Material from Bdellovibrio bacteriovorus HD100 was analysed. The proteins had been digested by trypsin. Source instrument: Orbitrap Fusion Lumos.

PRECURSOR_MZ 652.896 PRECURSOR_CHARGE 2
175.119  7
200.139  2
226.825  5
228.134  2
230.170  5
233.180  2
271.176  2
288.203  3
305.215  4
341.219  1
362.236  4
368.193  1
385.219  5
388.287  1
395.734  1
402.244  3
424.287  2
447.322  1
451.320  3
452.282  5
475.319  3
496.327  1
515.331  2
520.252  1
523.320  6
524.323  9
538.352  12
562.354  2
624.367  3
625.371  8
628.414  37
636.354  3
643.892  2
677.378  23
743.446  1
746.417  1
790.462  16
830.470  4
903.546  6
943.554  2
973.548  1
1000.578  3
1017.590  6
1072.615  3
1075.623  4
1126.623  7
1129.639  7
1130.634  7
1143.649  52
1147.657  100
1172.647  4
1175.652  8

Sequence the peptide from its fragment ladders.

The precursor appears at m/z 652.896 with charge 2+; its neutral mass is 1303.777 Da.

With water plus a proton (19.018) as the starting point, the y ladder from the C-terminus reads:
y1 175.119: +156.101 = R
y2 288.203: +113.084 = L/I
y3 402.244: +114.041 = N
y4 515.331: +113.087 = L/I
y5 628.414: +113.083 = L/I
y6 743.446: +115.032 = D
y7 830.470: +87.024 = S
y8 943.554: +113.084 = L/I
How far from the last y ion to MH+? 361.23 = G with the terminal +304.21

b series from the N-terminal end, starting value H+ (1.007):
b1 362.236: +361.229 = G with the terminal +304.21
b2 475.319: +113.083 = L/I
b3 562.354: +87.035 = S
b4 677.378: +115.024 = D
b5 790.462: +113.084 = L/I
b6 903.546: +113.084 = L/I
b7 1017.590: +114.044 = N
Last b ion to MH+ minus water: 269.18 = possibly L/I + R (order not shown)

We match the spectrum to (tmtpro)-GISDLINIR, calculated mass 1303.778 Da. The mass differences alone cannot distinguish L from I.

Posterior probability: 0.99
Fragment assignments:
175.12	y1
271.18	y2-NH3
288.20	y2
305.22	tag ion
341.22	int(LIN)
362.24	b1
385.22	y3-NH3
402.24	y3
447.32	a2
475.32	b2
515.33	y4
562.35	b3
628.41	y5
643.89	p-H2O++
677.38	b4
743.45	y6
790.46	b5
830.47	y7
903.55	b6
943.55	y8
1017.59	b7